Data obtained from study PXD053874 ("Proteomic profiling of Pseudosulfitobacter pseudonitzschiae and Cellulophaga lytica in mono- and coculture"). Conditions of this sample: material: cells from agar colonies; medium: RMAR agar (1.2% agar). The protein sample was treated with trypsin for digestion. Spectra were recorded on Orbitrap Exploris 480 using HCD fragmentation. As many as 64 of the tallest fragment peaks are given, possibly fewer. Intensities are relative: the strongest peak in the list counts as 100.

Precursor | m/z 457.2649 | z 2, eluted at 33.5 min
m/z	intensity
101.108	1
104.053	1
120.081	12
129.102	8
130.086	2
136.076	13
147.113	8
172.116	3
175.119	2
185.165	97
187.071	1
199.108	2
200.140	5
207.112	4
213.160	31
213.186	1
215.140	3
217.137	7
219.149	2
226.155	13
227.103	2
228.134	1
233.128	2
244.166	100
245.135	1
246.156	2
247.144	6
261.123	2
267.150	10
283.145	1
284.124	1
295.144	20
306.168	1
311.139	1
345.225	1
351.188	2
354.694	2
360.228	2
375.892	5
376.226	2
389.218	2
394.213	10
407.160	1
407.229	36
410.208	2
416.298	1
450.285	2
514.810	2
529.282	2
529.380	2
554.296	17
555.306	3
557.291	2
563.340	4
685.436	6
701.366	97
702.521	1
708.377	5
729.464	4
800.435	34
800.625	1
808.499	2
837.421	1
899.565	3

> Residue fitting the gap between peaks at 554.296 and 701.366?
For a gap of 147.070, the match is phenylalanine (F), with residue mass 147.068.

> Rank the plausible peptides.
IVFFYPK
Certainty: almost certain, 99%

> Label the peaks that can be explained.
244.166 → y2
185.165 → a2
701.366 → y5
407.229 → y3
800.435 → y6
213.160 → b2
295.144 → internal FF
554.296 → y4
136.076 → imm Y
226.155 → y2-H2O
120.081 → imm F
267.150 → internal FF-CO
394.213 → internal VFF
147.113 → y1
129.102 → y1-H2O
247.144 → internal VF
219.149 → internal VF-CO
261.123 → internal YP
351.188 → y5 2+
130.086 → y1-NH3
233.128 → internal YP-CO
360.228 → b3
389.218 → y3-H2O
283.145 → internal FY-CO
311.139 → internal FY
101.108 → imm K